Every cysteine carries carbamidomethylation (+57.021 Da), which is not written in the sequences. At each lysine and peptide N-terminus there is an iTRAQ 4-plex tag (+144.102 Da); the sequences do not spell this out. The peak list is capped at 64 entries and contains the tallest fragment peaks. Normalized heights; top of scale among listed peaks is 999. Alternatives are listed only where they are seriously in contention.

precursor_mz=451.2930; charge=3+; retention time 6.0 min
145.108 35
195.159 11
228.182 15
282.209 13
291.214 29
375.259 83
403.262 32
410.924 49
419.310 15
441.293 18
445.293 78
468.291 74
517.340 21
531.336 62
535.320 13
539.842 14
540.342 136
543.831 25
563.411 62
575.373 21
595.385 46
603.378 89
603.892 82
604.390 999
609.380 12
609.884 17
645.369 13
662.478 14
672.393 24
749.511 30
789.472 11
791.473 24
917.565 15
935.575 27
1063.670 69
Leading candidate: KGESVKK
Confidence: good
Mods: only the fixed ones | Chemical formula: C49[13C]12H110N14[15N]4O15 | Calculated monoisotopic mass: 1350.8682 Da | Bond coverage: 5 of 6 | Protein: Poly(rC)-binding protein 2 (PCBP2, Q15366) | Observed mass: 1350.857 Da | Residues whose order the peaks leave open: G2-E3
Identified fragments:
- y1, 291.214
- y2, 563.411
- y2 2+, 282.209
- y3, 662.478
- y4, 749.511
- y4 2+, 375.259
- y6, 935.575
- y6 2+, 468.291
- b5, 789.472
- b6 2+, 531.336
- y6-H2O, 917.565
- b4-H2O, 672.393
- a3, 575.373
- precursor-H2O 3+, 445.293
- whole tag, 145.108

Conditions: The sample derives from Homo sapiens. Quantitative proteomics comparing a metastatic clone of the colorectal cancer cell line HCT116 with its non-metastatic parent clone. Samples were iTRAQ 4-plex labelled (metastatic: 116/117. Sample conditions: strain: HCT116; material: cells; health: colorectal cancer; itraq mix: metastatic clone (116, 117) vs non-metastatic parent clone (114, 115). Digestion was done with trypsin. The mass spectrometer was LTQ Orbitrap Velos.